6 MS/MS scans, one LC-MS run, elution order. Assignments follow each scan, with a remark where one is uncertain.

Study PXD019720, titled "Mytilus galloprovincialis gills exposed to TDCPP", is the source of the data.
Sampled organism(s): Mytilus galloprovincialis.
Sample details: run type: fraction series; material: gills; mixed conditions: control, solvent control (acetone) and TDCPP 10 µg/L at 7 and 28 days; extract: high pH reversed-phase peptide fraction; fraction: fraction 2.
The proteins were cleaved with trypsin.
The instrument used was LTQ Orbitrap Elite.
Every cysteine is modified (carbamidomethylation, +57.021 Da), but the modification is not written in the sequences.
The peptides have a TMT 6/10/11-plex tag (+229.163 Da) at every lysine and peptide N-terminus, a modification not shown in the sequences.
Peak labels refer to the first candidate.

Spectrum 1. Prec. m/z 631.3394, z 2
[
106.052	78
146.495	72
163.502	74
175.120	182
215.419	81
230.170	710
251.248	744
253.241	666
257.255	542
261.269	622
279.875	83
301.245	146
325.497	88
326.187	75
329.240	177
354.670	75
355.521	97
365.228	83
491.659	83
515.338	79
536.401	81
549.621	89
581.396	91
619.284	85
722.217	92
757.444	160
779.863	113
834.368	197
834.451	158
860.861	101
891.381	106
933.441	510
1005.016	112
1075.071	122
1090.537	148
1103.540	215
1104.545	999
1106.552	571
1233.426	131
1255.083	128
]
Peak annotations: 175.120 (y1); 619.284 (y5); 834.368 (y7); 933.441 (y8); 329.240 (b1); 515.338 (b3); 757.444 (b5); 301.245 (a1); 230.170 (tag ion)
Best match: VVSQNSNER - 0.90
Precursor error: +1.4 ppm | Matched intensity: 25% | Bond coverage: 6 of 8 | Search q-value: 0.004 | Source protein: Myosin I (MGAL_10B069192, A0A8B6C3L8) | Position in protein: 210-218

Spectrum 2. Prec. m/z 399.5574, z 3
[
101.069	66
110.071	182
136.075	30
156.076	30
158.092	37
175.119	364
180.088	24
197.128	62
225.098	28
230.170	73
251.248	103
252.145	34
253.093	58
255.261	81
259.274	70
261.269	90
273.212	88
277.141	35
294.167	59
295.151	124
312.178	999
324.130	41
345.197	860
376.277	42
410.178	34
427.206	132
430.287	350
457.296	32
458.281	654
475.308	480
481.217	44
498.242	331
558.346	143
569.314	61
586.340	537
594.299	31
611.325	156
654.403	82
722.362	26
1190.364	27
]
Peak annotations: 175.119 (y1); 312.178 (y2); 427.206 (y3); 498.242 (y4); 611.325 (y5); 345.197 (b1); 458.281 (b2); 586.340 (b3); 158.092 (y1-NH3); 294.167 (y2-H2O); 295.151 (y2-NH3); 410.178 (y3-NH3); 481.217 (y4-NH3); 594.299 (y5-NH3); 722.362 (y6-NH3); 569.314 (b3-NH3); 430.287 (a2); 558.346 (a3); 225.098 (int. DH-CO); 253.093 (int. DH); 324.130 (int. ADH); 101.069 (imm. Q); 110.071 (imm. H); 230.170 (tag ion)
Best match: DLQIADHR - 0.99
Precursor error: -0.7 ppm | Matched intensity: 80% | Bond coverage: 7 of 7 | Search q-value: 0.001

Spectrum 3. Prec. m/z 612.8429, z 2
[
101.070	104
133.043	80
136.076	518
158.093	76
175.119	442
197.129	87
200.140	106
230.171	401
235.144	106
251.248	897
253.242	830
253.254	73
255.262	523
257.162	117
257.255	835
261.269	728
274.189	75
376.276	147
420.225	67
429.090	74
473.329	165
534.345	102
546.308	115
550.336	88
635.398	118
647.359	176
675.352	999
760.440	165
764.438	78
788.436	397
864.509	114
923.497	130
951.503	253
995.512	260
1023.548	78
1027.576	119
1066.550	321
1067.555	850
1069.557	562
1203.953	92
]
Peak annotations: 175.119 (y1); 274.189 (y2); 550.336 (y4); 546.308 (b4); 675.352 (b5); 788.436 (b6); 951.503 (b7); 158.093 (y1-NH3); 257.162 (y2-NH3); 420.225 (y3-NH3); 647.359 (a5); 760.440 (a6); 136.076 (imm. Y); 230.171 (tag ion)
Best match: GTTGEIYVR - 0.90
Precursor error: -0.0 ppm | Matched intensity: 34% | Bond coverage: 5 of 8 | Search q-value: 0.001 | Source protein: Uncharacterized protein (MGAL_10B027334, A0A8B6F6E3) | Position in protein: 381-389

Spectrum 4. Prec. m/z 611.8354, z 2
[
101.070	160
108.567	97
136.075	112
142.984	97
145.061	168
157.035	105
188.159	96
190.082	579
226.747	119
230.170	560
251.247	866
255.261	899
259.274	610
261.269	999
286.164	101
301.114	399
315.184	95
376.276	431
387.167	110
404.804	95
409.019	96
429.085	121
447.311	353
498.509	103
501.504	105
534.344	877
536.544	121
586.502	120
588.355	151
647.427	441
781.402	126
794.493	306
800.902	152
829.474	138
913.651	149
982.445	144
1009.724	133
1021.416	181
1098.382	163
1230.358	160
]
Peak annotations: nothing assigned
Best match: none found

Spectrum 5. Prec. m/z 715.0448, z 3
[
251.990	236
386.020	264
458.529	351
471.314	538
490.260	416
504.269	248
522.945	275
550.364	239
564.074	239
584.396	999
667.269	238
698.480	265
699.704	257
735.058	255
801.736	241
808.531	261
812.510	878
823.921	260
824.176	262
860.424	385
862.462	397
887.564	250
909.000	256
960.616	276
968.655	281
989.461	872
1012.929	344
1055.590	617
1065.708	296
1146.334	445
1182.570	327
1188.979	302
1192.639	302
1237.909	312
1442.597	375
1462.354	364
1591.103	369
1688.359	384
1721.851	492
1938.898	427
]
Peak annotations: 490.260 (y4); 860.424 (y7); 989.461 (y8); 471.314 (b2); 584.396 (b3); 812.510 (b5); 1055.590 (b7)
Best match: LQILDNEVEQNQSLDR - 0.90
Precursor error: +0.3 ppm | Matched intensity: 32% | Bond coverage: 7 of 15 | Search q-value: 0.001 | Source protein: Uncharacterized protein (MGAL_10B087981, A0A8B6CZU7) | Position in protein: 22-37

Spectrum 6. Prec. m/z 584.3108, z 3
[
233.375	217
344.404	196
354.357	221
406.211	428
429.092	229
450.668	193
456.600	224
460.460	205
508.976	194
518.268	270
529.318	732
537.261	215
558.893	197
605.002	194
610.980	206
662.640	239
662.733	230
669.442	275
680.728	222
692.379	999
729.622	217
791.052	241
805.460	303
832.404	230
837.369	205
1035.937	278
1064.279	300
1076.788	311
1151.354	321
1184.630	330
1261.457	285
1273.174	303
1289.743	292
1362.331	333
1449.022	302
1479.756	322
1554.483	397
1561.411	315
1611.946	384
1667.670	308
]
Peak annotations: 518.268 (y5); 529.318 (b3); 692.379 (b4); 805.460 (b5)
Best match: EGLYIAEEVANTGR - 0.70 or other - 0.30